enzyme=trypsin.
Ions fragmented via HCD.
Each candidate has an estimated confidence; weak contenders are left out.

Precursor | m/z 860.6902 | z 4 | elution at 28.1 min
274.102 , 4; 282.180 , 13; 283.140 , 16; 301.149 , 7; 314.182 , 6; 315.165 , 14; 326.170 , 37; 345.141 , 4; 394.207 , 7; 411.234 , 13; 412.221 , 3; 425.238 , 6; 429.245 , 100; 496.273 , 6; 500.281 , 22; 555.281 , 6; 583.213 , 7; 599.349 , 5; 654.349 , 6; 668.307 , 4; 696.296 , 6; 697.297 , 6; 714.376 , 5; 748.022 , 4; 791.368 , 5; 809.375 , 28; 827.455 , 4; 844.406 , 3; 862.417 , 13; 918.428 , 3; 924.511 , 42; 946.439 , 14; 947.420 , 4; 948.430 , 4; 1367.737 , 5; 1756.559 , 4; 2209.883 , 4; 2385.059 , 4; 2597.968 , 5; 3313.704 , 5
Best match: HSDNELLHWM[+15.9949]VALDGKPLASGEVPLDVAPQGK (90%)
Modifications: oxidation on M10
Molecular formula: C152H239N41O48S
Theoretical neutral mass: 3438.7242 Da
Mass error: +2.2 ppm
Intensity explained: 81%
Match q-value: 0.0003
Order not shown by the fragments: H1-E5, W9-V23, P29-K32
Peak annotations: 429.245 (y4), 924.511 (y9), 326.170 (int. EVP), 809.375 (b7), 500.281 (y5), 283.140 (int. PQG), 946.439 (b8), 315.165 (y3-NH3), 411.234 (y4-H2O), 282.180 (int. PLA), 583.213 (b5), 301.149 (int. DGK), 425.238 (int. VPLD), 696.296 (b6), 314.182 (y3-H2O), 496.273 (int. PLDVA), 599.349 (y6), 714.376 (y7), 791.368 (b7-H2O), 274.102 (int. SGE), 827.455 (y8), 345.141 (int. ASGE), 412.221 (y4-NH3)